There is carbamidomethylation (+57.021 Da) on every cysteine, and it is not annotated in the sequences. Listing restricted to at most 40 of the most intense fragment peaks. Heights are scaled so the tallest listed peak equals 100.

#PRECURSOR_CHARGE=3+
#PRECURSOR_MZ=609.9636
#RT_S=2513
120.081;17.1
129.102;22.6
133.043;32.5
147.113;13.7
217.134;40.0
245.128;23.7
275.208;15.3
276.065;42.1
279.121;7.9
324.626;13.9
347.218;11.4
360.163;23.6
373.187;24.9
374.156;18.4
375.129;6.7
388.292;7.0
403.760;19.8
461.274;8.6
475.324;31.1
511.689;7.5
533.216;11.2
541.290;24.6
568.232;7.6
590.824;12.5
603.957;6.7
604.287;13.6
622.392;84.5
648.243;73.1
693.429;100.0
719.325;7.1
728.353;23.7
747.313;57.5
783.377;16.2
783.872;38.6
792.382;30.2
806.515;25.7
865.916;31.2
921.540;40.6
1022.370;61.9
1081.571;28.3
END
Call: PFQCDVCDLAFSLKK
ID confidence: confident, 99%
Modified residues: only the fixed ones | Formula: C81H126N20O24S2 | Calculated monoisotopic mass: 1826.8695 Da | Mass error: -0.3 ppm | Bond coverage: 14 of 14 | Measured neutral mass: 1826.869 Da
Peak identities:
ion	m/z
F immonium	120.081
y1-H2O	129.102
C(cam) immonium	133.043
y1	147.113
a2	217.134
b2	245.128
y2	275.208
internal-CD	276.065
y6²⁺	347.218
b3	373.187
y3	388.292
y7²⁺	403.760
y8²⁺	461.274
y4	475.324
b4	533.216
y9²⁺	541.290
y10²⁺	590.824
p-H2O³⁺	603.957
p-NH3³⁺	604.287
y5	622.392
b5	648.243
y6	693.429
y12²⁺	728.353
b6	747.313
y13-H2O²⁺	783.377
y13-NH3²⁺	783.872
y13²⁺	792.382
y7	806.515
y14²⁺	865.916
y8	921.540
b8	1022.370
y9	1081.571

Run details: Recorded for this sample: run type: standard. MS/MS fragmentation: HCD. These are synthetic peptides, not a digest.